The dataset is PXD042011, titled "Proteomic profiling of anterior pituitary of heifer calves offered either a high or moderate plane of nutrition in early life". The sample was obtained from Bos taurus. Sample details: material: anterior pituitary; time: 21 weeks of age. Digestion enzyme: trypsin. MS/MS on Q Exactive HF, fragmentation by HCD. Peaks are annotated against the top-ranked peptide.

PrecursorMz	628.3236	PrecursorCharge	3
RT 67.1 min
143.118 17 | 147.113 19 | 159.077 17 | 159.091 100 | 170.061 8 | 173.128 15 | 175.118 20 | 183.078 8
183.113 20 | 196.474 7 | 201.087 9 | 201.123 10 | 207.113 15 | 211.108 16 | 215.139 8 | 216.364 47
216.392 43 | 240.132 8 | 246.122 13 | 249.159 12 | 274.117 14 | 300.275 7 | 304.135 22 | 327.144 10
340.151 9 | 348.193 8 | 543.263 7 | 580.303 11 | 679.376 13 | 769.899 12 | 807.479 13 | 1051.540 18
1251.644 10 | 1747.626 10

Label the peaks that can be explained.
159.08  b2
159.09  W immonium
175.12  y1
327.14  b3-H2O
580.30  y4
679.38  y5
769.90  y13++
807.48  y6
1051.54  y8
1251.64  y10

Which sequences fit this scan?
ASWSSLSIDEKVELYR (prob. 99%)

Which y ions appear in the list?
y1, y4, y5, y6, y8, y10 and y13.

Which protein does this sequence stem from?
Cytochrome c oxidase subunit 4 isoform 1, mitochondrial (COX4I1, P00423), residues 68 to 83.

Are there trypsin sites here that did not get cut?
1 left uncut: after K11.

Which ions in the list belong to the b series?
b2.